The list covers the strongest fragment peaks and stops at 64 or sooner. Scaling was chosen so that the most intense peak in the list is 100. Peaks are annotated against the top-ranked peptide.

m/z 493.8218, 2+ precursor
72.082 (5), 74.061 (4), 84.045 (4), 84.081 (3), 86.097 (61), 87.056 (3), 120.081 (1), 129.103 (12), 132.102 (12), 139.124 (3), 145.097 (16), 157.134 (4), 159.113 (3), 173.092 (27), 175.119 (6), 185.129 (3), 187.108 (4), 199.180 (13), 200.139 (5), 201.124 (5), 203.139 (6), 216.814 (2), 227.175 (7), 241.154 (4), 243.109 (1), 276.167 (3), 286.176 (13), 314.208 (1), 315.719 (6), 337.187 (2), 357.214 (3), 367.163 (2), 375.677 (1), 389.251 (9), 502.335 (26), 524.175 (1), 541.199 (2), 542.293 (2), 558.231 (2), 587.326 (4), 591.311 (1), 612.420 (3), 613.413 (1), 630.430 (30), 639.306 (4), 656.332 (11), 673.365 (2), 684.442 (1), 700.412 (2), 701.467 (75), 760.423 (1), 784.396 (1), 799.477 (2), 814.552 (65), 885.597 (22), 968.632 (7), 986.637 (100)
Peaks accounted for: 74.06 -> a1, 84.08 -> imm(K-NH3), 86.10 -> imm(L/I), 145.10 -> a2, 157.13 -> int AI-CO, 173.09 -> b2, 175.12 -> y1, 185.13 -> int AI, 199.18 -> int LL-CO, 200.14 -> int AK, 227.18 -> int LL, 276.17 -> y2, 286.18 -> b3, 315.72 -> y5²⁺, 357.21 -> b4, 389.25 -> y3, 502.34 -> y4, 612.42 -> y5-H2O, 630.43 -> y5, 684.44 -> y6-NH3, 701.47 -> y6, 814.55 -> y7, 885.60 -> y8, 986.64 -> precursor
Candidate sequences:
  TAIAKLLTR	99%
Calculated mass: 985.6284 Da
Precursor mass error: +0.6 ppm
Bond coverage: 8 of 8
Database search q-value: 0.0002
Residues whose order the peaks leave open: none

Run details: Origin (species): Homo sapiens. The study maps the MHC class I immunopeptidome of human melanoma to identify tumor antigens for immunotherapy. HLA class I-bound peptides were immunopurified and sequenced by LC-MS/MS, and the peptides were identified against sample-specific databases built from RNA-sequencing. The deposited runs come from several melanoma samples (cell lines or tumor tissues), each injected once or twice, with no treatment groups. The sample: extract: MHC class I immunoprecipitated peptides. No digest: the peptides were measured without adding a protease. Instrument = orbitrap.